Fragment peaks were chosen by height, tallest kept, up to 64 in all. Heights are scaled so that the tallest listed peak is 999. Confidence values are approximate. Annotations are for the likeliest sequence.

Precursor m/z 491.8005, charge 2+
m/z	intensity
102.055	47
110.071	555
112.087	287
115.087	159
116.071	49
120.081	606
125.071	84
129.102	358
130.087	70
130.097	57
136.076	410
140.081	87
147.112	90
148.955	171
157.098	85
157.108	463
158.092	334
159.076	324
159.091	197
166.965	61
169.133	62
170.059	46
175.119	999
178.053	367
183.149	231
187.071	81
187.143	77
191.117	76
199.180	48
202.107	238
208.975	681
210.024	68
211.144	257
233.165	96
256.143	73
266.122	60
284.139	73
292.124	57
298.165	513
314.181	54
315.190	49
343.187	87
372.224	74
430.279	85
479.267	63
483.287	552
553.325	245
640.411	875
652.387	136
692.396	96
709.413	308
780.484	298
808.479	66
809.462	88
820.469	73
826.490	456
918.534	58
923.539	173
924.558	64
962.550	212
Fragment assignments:
175.119 → y1 +R
430.279 → y4 +VGV
640.411 → y6 +PI
826.490 → y7 +W
343.187 → b2 +RW
553.325 → b4 +PI
652.387 → b5 +V
709.413 → b6 +G
808.479 → b7 +V
157.108 → y1-H2O
158.092 → y1-NH3
314.181 → y3-NH3
809.462 → y7-NH3
315.190 → a2
780.484 → a7
483.287 → p-NH3 2+
112.087 → imm R-NH3
159.091 → imm W
Peptide call: RWPIVGVR
Certainty: 0.99
Modifications: none | Error: -0.8 ppm | Bonds covered: 6 of 7 | Observed mass: 981.586 Da | Order not fixed by the main ion series: P3-I4

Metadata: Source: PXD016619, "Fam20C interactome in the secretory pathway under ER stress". Sample species: Homo sapiens. Conditions of this sample: strain: HepG2; material: cells; genotype: FLAG-tagged Fam20C overexpression; extract: anti-FLAG immunoprecipitation, in-gel digest. The proteins were cleaved with trypsin. Instrument: Q Exactive, HCD.